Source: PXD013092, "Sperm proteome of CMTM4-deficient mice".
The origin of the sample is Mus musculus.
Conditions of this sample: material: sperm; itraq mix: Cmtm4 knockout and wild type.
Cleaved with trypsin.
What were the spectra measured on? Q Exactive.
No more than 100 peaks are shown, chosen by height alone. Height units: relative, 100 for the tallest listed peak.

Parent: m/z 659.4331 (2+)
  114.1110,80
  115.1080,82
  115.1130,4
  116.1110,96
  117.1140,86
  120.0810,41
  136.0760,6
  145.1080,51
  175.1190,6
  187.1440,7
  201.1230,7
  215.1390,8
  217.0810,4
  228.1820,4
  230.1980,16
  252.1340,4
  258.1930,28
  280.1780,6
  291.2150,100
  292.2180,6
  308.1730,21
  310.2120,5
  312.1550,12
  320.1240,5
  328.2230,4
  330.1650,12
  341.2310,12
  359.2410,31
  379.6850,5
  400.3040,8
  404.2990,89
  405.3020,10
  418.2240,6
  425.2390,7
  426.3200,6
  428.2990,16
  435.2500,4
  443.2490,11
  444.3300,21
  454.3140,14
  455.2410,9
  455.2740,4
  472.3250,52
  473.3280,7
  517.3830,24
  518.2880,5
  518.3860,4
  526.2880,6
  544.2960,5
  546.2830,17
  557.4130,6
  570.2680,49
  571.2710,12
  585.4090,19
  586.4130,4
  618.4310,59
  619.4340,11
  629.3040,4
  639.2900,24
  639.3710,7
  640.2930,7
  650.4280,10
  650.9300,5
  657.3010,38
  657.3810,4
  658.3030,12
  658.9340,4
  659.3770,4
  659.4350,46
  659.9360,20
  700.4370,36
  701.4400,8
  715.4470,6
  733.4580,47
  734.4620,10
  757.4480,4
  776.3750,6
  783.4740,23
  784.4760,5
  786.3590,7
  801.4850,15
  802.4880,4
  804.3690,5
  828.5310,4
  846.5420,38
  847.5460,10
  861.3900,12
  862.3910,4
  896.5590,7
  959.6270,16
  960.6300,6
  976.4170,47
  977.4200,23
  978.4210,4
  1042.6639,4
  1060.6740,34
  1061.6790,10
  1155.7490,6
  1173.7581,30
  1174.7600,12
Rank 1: [iTRAQ4plex]-LTLLDTIIK[iTRAQ4plex] [99%]
Chemical formula: C56[13C]6H112N12[15N]2O16
Calculated mass: 1316.8523 Da
Error: -0.5 ppm
Share of listed intensity explained: 72%
Bond coverage: 8 of 8
Protein's organism: Mus musculus
Observed mass: 1316.852 Da
Order not shown by the fragments: none
Peak annotations: 291.22: y1+, 404.30: y2+, 517.38: y3+, 618.43: y4+, 733.46: y5+, 846.54: y6+, 959.63: y7+, 1060.67: y8+, 258.19: b1+, 359.24: b2+, 472.33: b3+, 585.41: b4+, 700.44: b5+, 801.49: b6+, 715.45: y5-H2O+, 828.53: y6-H2O+, 1042.66: y8-H2O+, 341.23: b2-H2O+, 454.31: b3-H2O+, 783.47: b6-H2O+, 896.56: b7-H2O+, 230.20: a1+, 444.33: a3+, 557.41: a4+, 650.43: parent-H2O++, 659.44: parent++, 187.14: internal-TL-CO, 215.14: internal-TL, 217.08: internal-DT, 310.21: internal-TLL-H2O, 312.16: internal-LDT-H2O, 328.22: internal-TLL, 330.17: internal-LDT, 443.25: internal-TLLD, 145.11: intact tag, 114.11: reporter ion, 115.11: reporter ion, 115.11: reporter ion, 116.11: reporter ion, 117.11: reporter ion, 292.22: y1+ 13C, 405.30: y2+ 13C, 473.33: b3+ 13C, 518.39: y3+ 13C, 586.41: b4+ 13C, 619.43: y4+ 13C, 650.93: parent-H2O++ 13C, 659.94: parent++ 13C, 701.44: b5+ 13C, 734.46: y5+ 13C, 784.48: b6-H2O+ 13C, 802.49: b6+ 13C, 847.55: y6+ 13C, 960.63: y7+ 13C, 1061.68: y8+ 13C